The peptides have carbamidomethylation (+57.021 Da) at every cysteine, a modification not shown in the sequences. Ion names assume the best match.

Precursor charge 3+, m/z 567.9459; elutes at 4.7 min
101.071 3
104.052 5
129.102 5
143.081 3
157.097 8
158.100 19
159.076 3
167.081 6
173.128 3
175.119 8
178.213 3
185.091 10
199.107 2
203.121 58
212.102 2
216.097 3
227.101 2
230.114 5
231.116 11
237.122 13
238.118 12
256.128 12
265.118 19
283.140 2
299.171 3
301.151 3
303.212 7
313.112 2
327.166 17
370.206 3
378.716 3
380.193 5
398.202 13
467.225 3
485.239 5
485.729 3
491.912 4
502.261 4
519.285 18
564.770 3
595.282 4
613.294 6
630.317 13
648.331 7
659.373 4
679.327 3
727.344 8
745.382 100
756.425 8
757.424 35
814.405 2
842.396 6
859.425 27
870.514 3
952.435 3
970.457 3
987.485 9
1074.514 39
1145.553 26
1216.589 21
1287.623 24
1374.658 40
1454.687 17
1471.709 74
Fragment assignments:
mz,ion
175.119,y1
303.212,y2
519.285,y4
648.331,y5
745.382,y6
859.425,y7
987.485,y8
1074.514,y9
1145.553,y10
1216.589,y11
1287.623,y12
1374.658,y13
1471.709,y14
231.116,b2
502.261,y4-NH3
630.317,y5-H2O
842.396,y7-NH3
970.457,y8-NH3
485.239,y8-H2O++
485.729,y8-NH3++
564.770,y10-NH3++
1454.687,y14-NH3
203.121,a2
143.081,int AA
157.097,int PS-CO
159.076,int SA
167.081,int PS-H2O
185.091,int PS
199.107,int PE-CO
212.102,int NP
216.097,int SQ
227.101,int PE
230.114,int SAA
238.118,int PSA-H2O
256.128,int PSA
301.151,int SAAA
327.166,int PSAA
398.202,int PSAAA
101.071,Q immonium
104.052,M immonium
Possible identities: {"MVPSAAASQNPESEKR": "99%"}
Calculated monoisotopic mass: 1700.8152 Da; Backbone bonds with an ion: 13 of 15; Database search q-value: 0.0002; Residues whose order the peaks leave open: M1-V2, S13-E14

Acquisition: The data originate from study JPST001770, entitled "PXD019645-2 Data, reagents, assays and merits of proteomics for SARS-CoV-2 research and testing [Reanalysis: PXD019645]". For digestion, trypsin was used. MS/MS acquired on Orbitrap Fusion Lumos.